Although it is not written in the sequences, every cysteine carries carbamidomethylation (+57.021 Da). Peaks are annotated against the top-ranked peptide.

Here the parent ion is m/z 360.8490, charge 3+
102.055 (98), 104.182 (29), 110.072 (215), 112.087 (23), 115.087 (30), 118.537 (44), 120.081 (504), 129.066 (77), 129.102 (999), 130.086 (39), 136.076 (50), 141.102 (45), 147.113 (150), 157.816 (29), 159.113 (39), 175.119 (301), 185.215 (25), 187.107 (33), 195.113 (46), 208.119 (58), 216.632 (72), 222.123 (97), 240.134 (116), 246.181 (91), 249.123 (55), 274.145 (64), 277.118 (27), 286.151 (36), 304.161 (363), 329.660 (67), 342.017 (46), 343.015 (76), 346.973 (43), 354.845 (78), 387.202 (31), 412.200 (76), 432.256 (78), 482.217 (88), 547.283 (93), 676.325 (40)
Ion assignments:
  120.081 imm. F
  304.161 y2
  175.119 y1
  240.134 b2-18
  102.055 a1
  547.283 y4
  354.845 parent-18^3+
  432.256 y3
  412.200 y6^2+
  216.632 y3^2+
  329.660 y5-18^2+
  274.145 y4^2+
  208.119 y3-17^2+
  249.123 int FE-28
  676.325 y5
  286.151 y2-18
  387.202 b3-18
  277.118 int FE
  112.087 imm. R-17
Match: EKFEDKER, secure
Modifications: none; Elemental formula: C46H73N13O17; Calculated mass: 1079.5247 Da; Precursor mass error: +0.4 ppm; Share of listed intensity explained: 49%; Bond coverage: 6 of 7; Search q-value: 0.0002; From protein: Leucine-rich repeat and coiled-coil domain-containing protein 1 (Lrrcc1, Q69ZB0); Location: 920-927; Species: Mus musculus

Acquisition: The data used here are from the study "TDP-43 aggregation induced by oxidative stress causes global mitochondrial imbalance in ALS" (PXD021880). The sample was taken from Mus musculus. Digest: trypsin. MS used: Q Exactive HF. The software merged each recognised isotope cluster into one peak at charge 1.